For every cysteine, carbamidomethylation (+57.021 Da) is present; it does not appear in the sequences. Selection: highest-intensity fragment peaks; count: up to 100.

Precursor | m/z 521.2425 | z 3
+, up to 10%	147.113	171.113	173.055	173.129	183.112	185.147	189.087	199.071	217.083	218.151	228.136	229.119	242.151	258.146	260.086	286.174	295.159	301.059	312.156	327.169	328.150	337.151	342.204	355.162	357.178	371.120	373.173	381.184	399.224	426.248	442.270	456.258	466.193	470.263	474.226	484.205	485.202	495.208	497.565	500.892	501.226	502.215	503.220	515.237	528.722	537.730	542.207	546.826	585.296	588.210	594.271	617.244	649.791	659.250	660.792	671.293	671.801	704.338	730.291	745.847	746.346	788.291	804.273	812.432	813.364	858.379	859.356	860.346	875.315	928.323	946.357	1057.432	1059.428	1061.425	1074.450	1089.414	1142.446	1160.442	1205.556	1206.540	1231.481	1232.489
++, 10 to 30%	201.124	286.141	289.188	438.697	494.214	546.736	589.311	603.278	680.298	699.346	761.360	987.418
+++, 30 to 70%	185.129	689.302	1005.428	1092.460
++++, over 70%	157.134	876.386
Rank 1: ALGDLSEN[Deamidated]GDYHAAK
Estimated probability: 99%
Share of listed intensity explained: 81%; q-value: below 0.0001; Precursor neutral mass: 1560.706 Da; Order not fixed by the main ion series: none
What each peak is: {"y1 +K": 147.11, "y2 +A": 218.15, "y3 +A": 289.19, "y4 +H": 426.25, "y5 +Y": 589.31, "y5(2+)": 295.16, "y6 +D": 704.34, "y7 +G": 761.36, "y7(2+)": 381.18, "y8 +N[Deamidated]": 876.39, "y8(2+)": 438.70, "y9 +E": 1005.43, "y9(2+)": 503.22, "y10 +S": 1092.46, "y10(2+)": 546.74, "y11 +L": 1205.56, "y11(2+)": 603.28, "y12(2+) +D": 660.79, "y13(2+) +G": 689.30, "y14(2+) +L": 745.85, "y14(3+)": 497.57, "b2 +AL": 185.13, "b3 +G": 242.15, "b4 +D": 357.18, "b5 +L": 470.26, "b9": 858.38, "y2-NH3": 201.12, "y8-NH3": 859.36, "y9-H2O": 987.42, "y9-H2O(2+)": 494.21, "y10-H2O": 1074.45, "y10-H2O(2+)": 537.73, "y11-H2O(2+)": 594.27, "y13-H2O(2+)": 680.30, "a2": 157.13, "a5": 442.27, "precursor-H2O(3+)": 515.24, "int LG": 171.11, "int GD": 173.06, "int SE-CO": 189.09, "int SE-H2O": 199.07, "int SE": 217.08, "int DL": 229.12, "int LGD": 286.14, "int GDLS": 373.17, "int LGDL": 399.22, "y14(2+) 13C": 746.35}

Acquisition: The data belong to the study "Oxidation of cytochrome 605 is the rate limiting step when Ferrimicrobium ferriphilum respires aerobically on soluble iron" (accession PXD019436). Species sampled: Ferrimicrobium acidiphilum DSM 19497. Experimental condition: strain: DSM 19497; material: cells. The peptides come from proteins digested with trypsin. Acquired on Orbitrap Fusion with HCD.